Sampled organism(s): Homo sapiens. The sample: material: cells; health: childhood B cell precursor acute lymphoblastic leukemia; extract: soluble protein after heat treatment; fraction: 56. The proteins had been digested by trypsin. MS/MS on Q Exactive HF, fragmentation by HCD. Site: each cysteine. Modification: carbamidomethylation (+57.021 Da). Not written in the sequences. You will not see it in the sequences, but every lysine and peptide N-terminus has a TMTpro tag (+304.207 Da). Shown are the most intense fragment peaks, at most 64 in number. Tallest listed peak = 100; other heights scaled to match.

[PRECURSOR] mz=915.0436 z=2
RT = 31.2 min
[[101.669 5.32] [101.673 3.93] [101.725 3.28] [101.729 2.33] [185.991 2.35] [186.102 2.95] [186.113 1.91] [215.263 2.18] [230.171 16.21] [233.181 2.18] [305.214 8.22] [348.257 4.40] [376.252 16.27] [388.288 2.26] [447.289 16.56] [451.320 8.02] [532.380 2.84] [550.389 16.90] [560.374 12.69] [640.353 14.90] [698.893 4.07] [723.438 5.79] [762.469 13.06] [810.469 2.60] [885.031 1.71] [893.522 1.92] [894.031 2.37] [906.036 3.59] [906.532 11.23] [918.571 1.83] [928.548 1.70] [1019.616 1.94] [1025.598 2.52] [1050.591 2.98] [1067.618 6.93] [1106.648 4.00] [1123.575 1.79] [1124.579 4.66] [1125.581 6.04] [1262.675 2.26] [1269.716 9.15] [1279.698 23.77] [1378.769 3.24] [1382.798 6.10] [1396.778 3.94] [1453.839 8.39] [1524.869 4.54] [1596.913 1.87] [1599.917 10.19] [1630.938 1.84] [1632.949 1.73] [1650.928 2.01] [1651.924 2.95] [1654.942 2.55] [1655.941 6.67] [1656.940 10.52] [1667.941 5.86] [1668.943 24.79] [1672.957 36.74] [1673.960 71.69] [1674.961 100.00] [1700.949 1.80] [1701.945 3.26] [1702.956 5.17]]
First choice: AAIYSTRPDVK
Probability: 0.99
Competing matches: none found
Chemical formula: C70[13C]14H139N17[15N]4O23
Neutral mass: 1828.073 Da
Specificity: one end was not made by the enzyme
Fragment matches:
451.320 → y1+
550.389 → y2+
762.469 → y4+
918.571 → y5+
1019.616 → y6+
1106.648 → y7+
1269.716 → y8+
1382.798 → y9+
1453.839 → y10+
376.252 → b1+
447.289 → b2+
560.374 → b3+
723.438 → b4+
810.469 → b5+
1067.618 → b7+
1279.698 → b9+
640.353 → b9++
1378.769 → b10+
1050.591 → b7-NH3+
1262.675 → b9-NH3+
348.257 → a1+
532.380 → a3+
906.036 → precursor-H2O++
906.532 → precursor-NH3++
305.214 → cleaved tag